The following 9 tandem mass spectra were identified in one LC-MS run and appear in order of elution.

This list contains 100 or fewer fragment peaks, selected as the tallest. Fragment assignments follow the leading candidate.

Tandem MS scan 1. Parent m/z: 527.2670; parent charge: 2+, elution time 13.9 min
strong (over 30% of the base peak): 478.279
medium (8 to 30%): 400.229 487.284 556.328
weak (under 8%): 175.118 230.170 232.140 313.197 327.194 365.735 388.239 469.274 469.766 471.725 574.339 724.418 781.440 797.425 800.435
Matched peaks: 175.118: y1, 232.140: y2, 400.229: y4, 388.239: b2, 556.328: b4-H3PO4, 724.418: b6-H3PO4, 781.440: b7-H3PO4, 478.279: parent-H3PO4²⁺, 230.170: intact tag
Ranking:
1. [TMT6plex]-ASS[Phospho]VPAGR (95%)

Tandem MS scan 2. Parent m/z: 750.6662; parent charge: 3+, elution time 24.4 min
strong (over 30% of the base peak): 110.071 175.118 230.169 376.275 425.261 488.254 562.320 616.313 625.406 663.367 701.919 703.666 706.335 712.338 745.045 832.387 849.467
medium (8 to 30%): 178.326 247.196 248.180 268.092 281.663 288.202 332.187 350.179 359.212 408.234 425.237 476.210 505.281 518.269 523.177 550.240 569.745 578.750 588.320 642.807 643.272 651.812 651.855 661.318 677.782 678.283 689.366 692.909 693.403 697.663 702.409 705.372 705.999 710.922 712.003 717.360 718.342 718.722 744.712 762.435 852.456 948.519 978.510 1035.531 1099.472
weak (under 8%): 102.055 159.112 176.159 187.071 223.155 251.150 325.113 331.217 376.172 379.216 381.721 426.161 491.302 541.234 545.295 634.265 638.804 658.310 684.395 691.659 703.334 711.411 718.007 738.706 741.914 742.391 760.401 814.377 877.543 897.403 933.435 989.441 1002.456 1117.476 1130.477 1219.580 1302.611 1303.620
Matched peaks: 175.118: y1, 288.202: y2, 425.261: y3, 562.320: y4, 281.663: y4²⁺, 663.367: y5, 332.187: y5²⁺, 762.435: y6, 381.721: y6²⁺, 849.467: y7, 425.237: y7²⁺, 978.510: y8, 1035.531: y9, 518.269: y9²⁺, 359.212: b1, 488.254: b2, 616.313: b3, 717.360: b4, 832.387: b5, 933.435: b6, 408.234: y3-NH3, 545.295: y4-NH3, 1219.580: y11-H3PO4, 897.403: y16-H3PO4²⁺, 814.377: b5-H2O, 1002.456: b7-H3PO4, 1117.476: b8-H3PO4, 331.217: a1, 588.320: a3, 689.366: a4, 718.007: parent-H3PO4³⁺, 187.071: internal GE, 223.155: internal HI-CO, 251.150: internal HI, 376.172: internal THH, 102.055: E immonium, 110.071: H immonium, 230.169: intact tag
Ranking:
1. [TMT6plex]-EEQTDTS[Phospho]DGESVTHHIR (95%)

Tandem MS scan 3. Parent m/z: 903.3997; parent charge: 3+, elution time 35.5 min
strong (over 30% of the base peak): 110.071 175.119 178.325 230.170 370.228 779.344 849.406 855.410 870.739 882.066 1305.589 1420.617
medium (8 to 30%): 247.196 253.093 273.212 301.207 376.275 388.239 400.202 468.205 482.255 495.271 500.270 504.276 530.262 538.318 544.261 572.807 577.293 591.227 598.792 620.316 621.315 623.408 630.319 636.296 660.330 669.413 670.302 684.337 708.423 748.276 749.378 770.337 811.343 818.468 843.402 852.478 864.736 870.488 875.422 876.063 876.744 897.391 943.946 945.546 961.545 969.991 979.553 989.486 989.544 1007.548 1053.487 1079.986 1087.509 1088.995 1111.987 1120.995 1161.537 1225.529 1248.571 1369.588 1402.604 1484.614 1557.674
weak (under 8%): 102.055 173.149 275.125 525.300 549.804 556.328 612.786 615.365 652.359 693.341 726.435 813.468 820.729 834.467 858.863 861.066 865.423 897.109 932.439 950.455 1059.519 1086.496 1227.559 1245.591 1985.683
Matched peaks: 175.119: y1, 577.293: y5, 1053.487: y9, 1225.529: y11, 1369.588: y13, 1484.614: y14, 811.343: y15²⁺, 1120.995: y22²⁺, 301.207: b1, 468.205: b2, 636.296: b4, 749.378: b5, 950.455: b8, 1087.509: b9, 544.261: b9²⁺, 612.786: b10²⁺, 670.302: b11²⁺, 660.330: y6-CH4SO, 989.486: y9-CH4SO, 1161.537: y11-CH4SO, 1248.571: y12-CH4SO, 1305.589: y13-CH4SO, 1420.617: y14-CH4SO, 1557.674: y15-CH4SO, 779.344: y15-CH4SO²⁺, 1088.995: y22-CH4SO²⁺, 1111.987: y22-H2O²⁺, 370.228: b2-H3PO4, 538.318: b4-H3PO4, 708.423: b6-H3PO4, 875.422: b7-H2O, 852.478: b8-H3PO4, 932.439: b8-H2O, 989.544: b9-H3PO4, 495.271: b9-H3PO4²⁺, 621.315: b11-H3PO4²⁺, 693.341: b13-H3PO4²⁺, 943.946: b18-H3PO4²⁺, 273.212: a1, 1059.519: a9, 870.739: parent-H3PO4³⁺, 882.066: parent-CH4SO³⁺, 897.391: parent-H2O³⁺, 102.055: E immonium, 110.071: H immonium, 230.170: intact tag
Ranking:
1. [TMT6plex]-AS[Phospho]PALGSGHHDGSGDSLEM[Oxidation]SSLDR (99%)

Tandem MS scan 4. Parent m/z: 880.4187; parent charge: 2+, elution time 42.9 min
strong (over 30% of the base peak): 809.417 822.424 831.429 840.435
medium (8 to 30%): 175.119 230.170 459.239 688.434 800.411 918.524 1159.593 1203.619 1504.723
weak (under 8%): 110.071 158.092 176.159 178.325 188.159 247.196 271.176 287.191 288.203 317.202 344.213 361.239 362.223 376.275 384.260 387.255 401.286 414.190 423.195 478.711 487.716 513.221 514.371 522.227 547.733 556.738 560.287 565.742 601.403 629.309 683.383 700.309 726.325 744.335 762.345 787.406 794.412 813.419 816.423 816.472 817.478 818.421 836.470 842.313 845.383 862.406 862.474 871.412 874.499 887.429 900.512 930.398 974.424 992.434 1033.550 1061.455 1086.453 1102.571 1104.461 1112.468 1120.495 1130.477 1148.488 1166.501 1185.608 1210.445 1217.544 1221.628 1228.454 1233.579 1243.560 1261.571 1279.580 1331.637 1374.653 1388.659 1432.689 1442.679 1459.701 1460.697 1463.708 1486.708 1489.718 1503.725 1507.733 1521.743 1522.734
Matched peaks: 175.119: y1, 288.203: y2, 401.286: y3, 514.371: y4, 601.403: y5, 688.434: y6, 817.478: y7, 918.524: y8, 1033.550: y9, 287.191: b1, 344.213: b2, 459.239: b3, 560.287: b4, 842.313: b6, 158.092: y1-NH3, 271.176: y2-NH3, 384.260: y3-NH3, 900.512: y8-H2O, 1102.571: y10-H3PO4, 1203.619: y11-H3PO4, 700.309: y12-NH3²⁺, 629.309: b5-H3PO4, 744.335: b6-H3PO4, 845.383: b7-H3PO4, 974.424: b8-H3PO4, 1061.455: b9-H3PO4, 1148.488: b10-H3PO4, 1228.454: b10-H2O, 1261.571: b11-H3PO4, 1374.653: b12-H3PO4, 831.429: parent-H3PO4²⁺, 871.412: parent-H2O²⁺, 230.170: intact tag
Ranking:
1. [TMT6plex]-GGDTS[Phospho]DTESSIIIR (98%)

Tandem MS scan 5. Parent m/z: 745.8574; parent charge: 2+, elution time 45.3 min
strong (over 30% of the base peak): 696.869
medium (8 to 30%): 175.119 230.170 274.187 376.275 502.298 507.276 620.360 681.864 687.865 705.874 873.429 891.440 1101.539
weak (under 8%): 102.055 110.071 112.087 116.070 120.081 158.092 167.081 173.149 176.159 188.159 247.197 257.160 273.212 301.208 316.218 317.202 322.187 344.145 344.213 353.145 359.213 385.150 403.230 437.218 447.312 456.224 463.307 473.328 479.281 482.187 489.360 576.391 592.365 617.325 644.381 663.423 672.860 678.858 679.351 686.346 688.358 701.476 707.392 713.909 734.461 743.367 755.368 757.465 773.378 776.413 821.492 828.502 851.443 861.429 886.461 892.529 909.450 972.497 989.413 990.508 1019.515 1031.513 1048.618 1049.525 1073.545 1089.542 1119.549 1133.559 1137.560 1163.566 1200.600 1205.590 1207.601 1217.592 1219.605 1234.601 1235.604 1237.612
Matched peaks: 175.119: y1, 274.187: y2, 403.230: y3, 502.298: y4, 617.325: y5, 344.213: b1, 507.276: b2, 620.360: b3, 707.392: b4, 989.413: b6, 158.092: y1-NH3, 257.160: y2-NH3, 686.346: y6-H3PO4, 773.378: y7-H3PO4, 886.461: y8-H3PO4, 1049.525: y9-H3PO4, 776.413: b5-H3PO4, 891.440: b6-H3PO4, 990.508: b7-H3PO4, 1119.549: b8-H3PO4, 316.218: a1, 479.281: a2, 592.365: a3, 696.869: parent-H3PO4²⁺, 344.145: internal DVE, 102.055: E immonium, 112.087: R-NH3 immonium, 230.170: intact tag
Ranking:
1. [TMT6plex]-NYLSS[Phospho]DVEVR (98%)

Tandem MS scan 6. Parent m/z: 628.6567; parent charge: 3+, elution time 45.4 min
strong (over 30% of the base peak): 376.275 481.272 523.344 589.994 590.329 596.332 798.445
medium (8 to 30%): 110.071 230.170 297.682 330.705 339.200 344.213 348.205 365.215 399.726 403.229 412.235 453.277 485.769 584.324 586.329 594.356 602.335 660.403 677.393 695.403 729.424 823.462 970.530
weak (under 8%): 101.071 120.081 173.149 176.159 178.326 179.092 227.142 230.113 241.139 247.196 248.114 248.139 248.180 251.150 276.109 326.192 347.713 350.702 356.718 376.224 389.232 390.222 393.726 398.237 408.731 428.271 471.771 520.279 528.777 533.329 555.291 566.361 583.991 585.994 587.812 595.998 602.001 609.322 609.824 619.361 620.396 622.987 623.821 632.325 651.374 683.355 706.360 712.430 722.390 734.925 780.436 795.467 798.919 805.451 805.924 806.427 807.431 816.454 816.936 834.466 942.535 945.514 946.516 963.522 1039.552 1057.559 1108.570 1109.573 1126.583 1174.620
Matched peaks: 376.275: y1, 523.344: y2, 660.403: y3, 330.705: y3²⁺, 344.213: b1, 481.272: b2, 241.139: b2²⁺, 594.356: b3, 297.682: b3²⁺, 695.403: b4, 348.205: b4²⁺, 823.462: b5, 412.235: b5²⁺, 970.530: b6, 485.769: b6²⁺, 1057.559: b7, 729.424: y4-H3PO4, 365.215: y4-H3PO4²⁺, 816.454: y5-H3PO4, 408.731: y5-H3PO4²⁺, 963.522: y6-H3PO4, 677.393: b4-H2O, 339.200: b4-H2O²⁺, 805.451: b5-H2O, 403.229: b5-H2O²⁺, 1039.552: b7-H2O, 520.279: b7-H2O²⁺, 1126.583: b8-H3PO4, 632.325: b9-H3PO4²⁺, 453.277: a2, 566.361: a3, 795.467: a5, 942.535: a6, 595.998: parent-H3PO4³⁺, 622.987: parent-NH3³⁺, 230.113: internal TQ, 251.150: internal HL, 101.071: Q immonium, 110.071: H immonium, 120.081: F immonium, 230.170: intact tag
Ranking:
1. [TMT6plex]-NHLTQFSS[Phospho]HFK[TMT6plex] (90%)
2. [TMT6plex]-NHLTQFS[Phospho]SHFK[TMT6plex] (10%)
The doubt is over which residue is modified.

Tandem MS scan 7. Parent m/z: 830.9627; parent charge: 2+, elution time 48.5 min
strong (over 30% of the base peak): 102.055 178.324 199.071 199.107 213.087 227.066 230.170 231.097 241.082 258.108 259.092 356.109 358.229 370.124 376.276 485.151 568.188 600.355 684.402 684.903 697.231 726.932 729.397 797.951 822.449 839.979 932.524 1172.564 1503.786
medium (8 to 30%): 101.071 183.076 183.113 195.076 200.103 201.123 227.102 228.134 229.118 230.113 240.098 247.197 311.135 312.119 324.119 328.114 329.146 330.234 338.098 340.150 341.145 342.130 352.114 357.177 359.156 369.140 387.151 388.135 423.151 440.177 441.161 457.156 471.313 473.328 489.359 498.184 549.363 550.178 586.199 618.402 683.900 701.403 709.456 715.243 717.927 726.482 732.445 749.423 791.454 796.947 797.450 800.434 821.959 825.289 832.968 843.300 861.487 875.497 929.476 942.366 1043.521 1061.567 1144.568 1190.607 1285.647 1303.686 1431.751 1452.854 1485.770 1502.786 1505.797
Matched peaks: 376.276: y1, 489.359: y2, 618.402: y3, 732.445: y4, 861.487: y5, 932.524: y6, 1061.567: y7, 1190.607: y8, 1303.686: y9, 358.229: b1, 471.313: b2, 600.355: b3, 729.397: b4, 800.434: b5, 929.476: b6, 1043.521: b7, 1172.564: b8, 1285.647: b9, 330.234: a1, 701.403: a4, 1144.568: a8, 821.959: parent-H2O²⁺, 822.449: parent-NH3²⁺, 357.177: internal NEL, 101.071: Q immonium, 102.055: E immonium, 230.170: intact tag
Ranking:
1. [TMT6plex]-QLEEAENELK[TMT6plex] (99%)

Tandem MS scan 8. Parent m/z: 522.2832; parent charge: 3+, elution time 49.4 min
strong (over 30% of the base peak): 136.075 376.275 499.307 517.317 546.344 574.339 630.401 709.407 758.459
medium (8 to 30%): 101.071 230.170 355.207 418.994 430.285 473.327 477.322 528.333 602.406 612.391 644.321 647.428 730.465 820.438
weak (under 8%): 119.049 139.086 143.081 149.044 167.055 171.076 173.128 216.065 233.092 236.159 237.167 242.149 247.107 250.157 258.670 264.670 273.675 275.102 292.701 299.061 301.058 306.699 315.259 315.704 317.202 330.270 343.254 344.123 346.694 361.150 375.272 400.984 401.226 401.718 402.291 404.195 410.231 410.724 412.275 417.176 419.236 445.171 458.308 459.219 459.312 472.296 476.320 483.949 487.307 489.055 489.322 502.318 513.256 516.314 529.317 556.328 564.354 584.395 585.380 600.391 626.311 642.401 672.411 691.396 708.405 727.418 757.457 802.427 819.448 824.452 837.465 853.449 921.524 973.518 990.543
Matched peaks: 376.275: y1, 477.322: y2, 644.321: y3, 404.195: y4²⁺, 317.202: b1, 430.285: b2, 517.317: b3, 630.401: b4, 758.459: b5, 921.524: b6, 459.312: y2-H2O, 546.344: y3-H3PO4, 626.311: y3-H2O, 273.675: y3-H3PO4²⁺, 709.407: y4-H3PO4, 355.207: y4-H3PO4²⁺, 837.465: y5-H3PO4, 419.236: y5-H3PO4²⁺, 459.219: y5-H2O²⁺, 412.275: b2-H2O, 499.307: b3-H2O, 612.391: b4-H2O, 990.543: b7-H3PO4, 402.291: a2, 489.322: a3, 602.406: a4, 730.465: a5, 242.149: internal LQ, 101.071: Q immonium, 136.075: Y immonium, 230.170: intact tag
Ranking:
1. [TMT6plex]-SLSLQYS[Phospho]TK[TMT6plex] (99%)

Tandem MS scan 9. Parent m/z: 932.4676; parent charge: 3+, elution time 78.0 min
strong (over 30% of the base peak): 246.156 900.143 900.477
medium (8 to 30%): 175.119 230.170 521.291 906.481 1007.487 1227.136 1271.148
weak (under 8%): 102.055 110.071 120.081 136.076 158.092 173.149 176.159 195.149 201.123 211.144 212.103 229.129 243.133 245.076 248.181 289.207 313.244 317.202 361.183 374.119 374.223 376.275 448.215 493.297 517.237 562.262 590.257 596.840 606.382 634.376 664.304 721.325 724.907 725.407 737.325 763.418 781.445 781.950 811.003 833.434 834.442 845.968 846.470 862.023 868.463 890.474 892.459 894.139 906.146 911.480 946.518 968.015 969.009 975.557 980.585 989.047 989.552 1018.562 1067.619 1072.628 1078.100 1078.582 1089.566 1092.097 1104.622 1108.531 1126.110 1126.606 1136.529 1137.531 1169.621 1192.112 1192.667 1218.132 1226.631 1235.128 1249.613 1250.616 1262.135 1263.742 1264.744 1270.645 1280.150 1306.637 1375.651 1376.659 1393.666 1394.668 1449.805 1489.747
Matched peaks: 175.119: y1, 246.156: y2, 361.183: y3, 448.215: y4, 1489.747: y11, 317.202: b1, 374.223: b2, 521.291: b3, 634.376: b4, 763.418: b5, 892.459: b6, 1007.487: b7, 1136.529: b8, 1249.613: b9, 1306.637: b10, 1393.666: b11, 989.047: b14²⁺, 158.092: y1-NH3, 229.129: y2-NH3, 517.237: y5-H3PO4, 664.304: y6-H3PO4, 721.325: y7-H3PO4, 1078.582: y8-H3PO4, 724.907: y12-H3PO4²⁺, 781.445: y13-H3PO4²⁺, 845.968: y14-H3PO4²⁺, 1375.651: b11-H2O, 1226.631: b19-H3PO4²⁺, 289.207: a1, 493.297: a3, 606.382: a4, 1108.531: a8, 374.119: internal EED, 102.055: E immonium, 120.081: F immonium, 230.170: intact tag, 725.407: y12-H3PO4²⁺ 13C, 781.950: y13-H3PO4²⁺ 13C, 846.470: y14-H3PO4²⁺ 13C, 1137.531: b8 13C, 1250.616: b9 13C, 1376.659: b11-H2O 13C
Ranking:
1. [TMT6plex]-SGFIEEDELGSILK[TMT6plex]GFS[Phospho]SDAR (95%)

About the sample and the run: Source species: Mus musculus. Experimental condition: strain: C57BL/6J; material: quadriceps muscle; extract: TiO2 phosphopeptide enrichment (acetyl-lysine flow-through); sex: female; mixed groups: young, aged, aged + Corylin, pooled reference. Peptides were produced with trypsin as the protease. These spectra were measured on Orbitrap Fusion Lumos.